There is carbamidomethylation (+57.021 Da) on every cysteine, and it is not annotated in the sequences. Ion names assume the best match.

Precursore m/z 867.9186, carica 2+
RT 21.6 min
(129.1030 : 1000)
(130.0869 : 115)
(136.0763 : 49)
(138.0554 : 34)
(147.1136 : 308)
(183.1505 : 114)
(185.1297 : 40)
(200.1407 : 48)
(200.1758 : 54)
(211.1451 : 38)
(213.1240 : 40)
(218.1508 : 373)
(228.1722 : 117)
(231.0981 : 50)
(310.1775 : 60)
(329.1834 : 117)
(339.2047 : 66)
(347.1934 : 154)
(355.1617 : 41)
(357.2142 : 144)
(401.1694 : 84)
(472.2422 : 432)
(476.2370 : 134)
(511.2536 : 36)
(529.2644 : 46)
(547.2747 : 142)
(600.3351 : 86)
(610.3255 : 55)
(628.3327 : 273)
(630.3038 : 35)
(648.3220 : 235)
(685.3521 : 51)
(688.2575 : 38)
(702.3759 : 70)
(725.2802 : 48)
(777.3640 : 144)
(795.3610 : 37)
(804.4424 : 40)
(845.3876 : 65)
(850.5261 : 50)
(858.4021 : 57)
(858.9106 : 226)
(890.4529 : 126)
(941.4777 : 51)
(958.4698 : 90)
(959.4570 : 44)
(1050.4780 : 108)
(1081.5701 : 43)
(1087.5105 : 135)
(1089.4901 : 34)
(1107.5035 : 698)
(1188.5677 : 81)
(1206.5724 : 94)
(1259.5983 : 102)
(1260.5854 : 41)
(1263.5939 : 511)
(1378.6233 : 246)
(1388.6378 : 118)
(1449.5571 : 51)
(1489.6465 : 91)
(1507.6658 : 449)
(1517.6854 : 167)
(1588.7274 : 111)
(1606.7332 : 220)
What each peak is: 147.1136 (y1), 218.1508 (y2), 347.1934 (y3), 476.2370 (y4), 547.2747 (y5), 648.3220 (y6), 777.3640 (y7), 890.4529 (y8), 1050.4780 (y9), 1107.5035 (y10), 1206.5724 (y11), 1263.5939 (y12), 1378.6233 (y13), 1507.6658 (y14), 1606.7332 (y15), 228.1722 (b2), 357.2142 (b3), 472.2422 (b4), 529.2644 (b5), 628.3327 (b6), 685.3521 (b7), 845.3876 (b8), 958.4698 (b9), 1087.5105 (b10), 1188.5677 (b11), 1259.5983 (b12), 630.3038 (b12++), 1388.6378 (b13), 1517.6854 (b14), 1588.7274 (b15), 129.1030 (y1-H2O), 130.0869 (y1-NH3), 200.1407 (y2-H2O), 329.1834 (y3-H2O), 1089.4901 (y10-H2O), 1489.6465 (y14-H2O), 795.3610 (y15-NH3++), 211.1451 (b2-NH3), 339.2047 (b3-H2O), 511.2536 (b5-H2O), 610.3255 (b6-H2O), 200.1758 (a2), 600.3351 (a6), 858.9106 (precursor-H2O++), 231.0981 (int ET), 401.1694 (int VEDG)
Top candidate: KVEDGVGCLETAEEAK
Chance of being right: 99%
Runners-up: none close
Elemental formula: C71H119N19O29S | Calculated monoisotopic mass: 1733.8142 Da | Precursor mass error: +4.9 ppm | Bonds covered: 15 of 15 | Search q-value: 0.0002 | Observed mass: 1733.823 Da | Order taken from the database: none

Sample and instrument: The sample analysed here came from Equus caballus. Experimental condition: material: airway mucus from bronchoalveolar lavage fluid; extract: Alcian Blue precipitated mucus pellet, FASP tryptic digest. The protease used was trypsin. Fragmentation was carried out by HCD, with Q Exactive HF as the instrument.